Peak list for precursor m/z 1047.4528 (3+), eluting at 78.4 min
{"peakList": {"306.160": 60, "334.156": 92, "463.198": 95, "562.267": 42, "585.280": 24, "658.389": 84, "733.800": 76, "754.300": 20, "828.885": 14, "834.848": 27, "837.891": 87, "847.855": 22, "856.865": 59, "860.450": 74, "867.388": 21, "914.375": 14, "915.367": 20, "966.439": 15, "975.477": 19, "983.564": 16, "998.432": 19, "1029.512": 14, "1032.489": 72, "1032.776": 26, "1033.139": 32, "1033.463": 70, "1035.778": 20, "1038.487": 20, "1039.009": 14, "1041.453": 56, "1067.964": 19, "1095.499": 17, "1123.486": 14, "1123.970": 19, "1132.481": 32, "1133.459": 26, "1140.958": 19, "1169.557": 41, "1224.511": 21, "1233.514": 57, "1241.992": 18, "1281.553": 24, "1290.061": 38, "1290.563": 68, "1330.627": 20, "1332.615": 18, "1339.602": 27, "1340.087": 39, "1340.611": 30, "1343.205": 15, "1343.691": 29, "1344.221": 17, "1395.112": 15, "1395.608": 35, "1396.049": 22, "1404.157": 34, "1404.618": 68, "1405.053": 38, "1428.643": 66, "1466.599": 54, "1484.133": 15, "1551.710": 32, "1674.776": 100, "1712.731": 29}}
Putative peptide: FWEVISDEHGIDPTGSYHGDSDLQLER + a calcium ion in place of two protons (+37.947 Da) (site open), probable
Measured neutral mass: 3139.337 Da
Annotation:
306.160,a2+
334.156,b2+
463.198,b3+
562.267,b4+
585.280,y10++
658.389,y5+
733.800,b12++
828.885,y15-H2O++
837.891,y15++
860.450,y7+
914.375,y16++
975.477,y8+
998.432,y26+++
1032.489,y9+
1041.453,prec-H2O+++
1067.964,y19++
1123.486,y20-H2O++
1123.970,y20-NH3++
1132.481,y20++
1140.958,b20++
1169.557,y10+
1224.511,y22-H2O++
1233.514,y22++
1241.992,b22++
1281.553,y23-NH3++
1290.061,y23++
1290.563,y23++ iso1
1332.615,y11+
1395.112,y25-H2O++
1395.608,y25-NH3++
1466.599,b12+
1674.776,y15+

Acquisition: The origin of the sample is Homo sapiens. Whole-cell lysates of DIPG cells immunoprecipitated with anti-Flag affinity gel, eluates run on SDS-PAGE, Coomassie-stained bands excised, in-gel digested and analysed by LC-MS/MS on a Q Exactive HF; database search against human UniProt at 1% FDR. Recorded for this sample: material: anti-Flag immunoprecipitate from whole-cell lysate; extract: Flag affinity pull-down, SDS-PAGE gel bands. The protein sample was treated with trypsin for digestion. Spectra were recorded on Q Exactive HF using HCD fragmentation.